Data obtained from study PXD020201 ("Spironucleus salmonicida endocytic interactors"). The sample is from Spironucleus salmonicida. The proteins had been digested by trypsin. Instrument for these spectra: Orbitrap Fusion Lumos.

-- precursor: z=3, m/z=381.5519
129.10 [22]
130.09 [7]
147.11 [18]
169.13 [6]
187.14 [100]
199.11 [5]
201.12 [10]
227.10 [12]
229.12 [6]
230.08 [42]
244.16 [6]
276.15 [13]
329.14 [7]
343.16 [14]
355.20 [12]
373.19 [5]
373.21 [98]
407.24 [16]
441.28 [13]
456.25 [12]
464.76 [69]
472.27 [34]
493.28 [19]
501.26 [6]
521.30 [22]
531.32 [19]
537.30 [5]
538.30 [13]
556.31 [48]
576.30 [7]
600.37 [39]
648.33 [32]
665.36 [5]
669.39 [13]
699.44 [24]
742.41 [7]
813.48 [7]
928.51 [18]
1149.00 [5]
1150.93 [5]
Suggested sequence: TIDNVKVPEK
Posterior probability: 0.99
Elemental formula: C50H87N13O17; Calculated monoisotopic mass: 1141.6343 Da; Error: -0.4 ppm; Bond coverage: 9 of 9; Protein: Dpy-30 motif-containing protein (SS50377_16446, V6LSQ8); Residues: 914-923; Observed mass: 1141.634 Da
Peak annotations: 147.11 is y1, 276.15 is y2, 373.21 is y3, 472.27 is y4, 600.37 is y5, 699.44 is y6, 813.48 is y7, 407.24 is y7++, 928.51 is y8, 464.76 is y8++, 521.30 is y9++, 129.10 is y1-H2O, 130.09 is y1-NH3, 355.20 is y3-H2O, 456.25 is y8-NH3++, 187.14 is a2, 199.11 is int(PE-CO), 201.12 is int(ID-CO), 227.10 is int(PE), 229.12 is int(ID), 230.08 is int(DN), 329.14 is int(DNV), 343.16 is int(IDN), 441.28 is int(NVKV)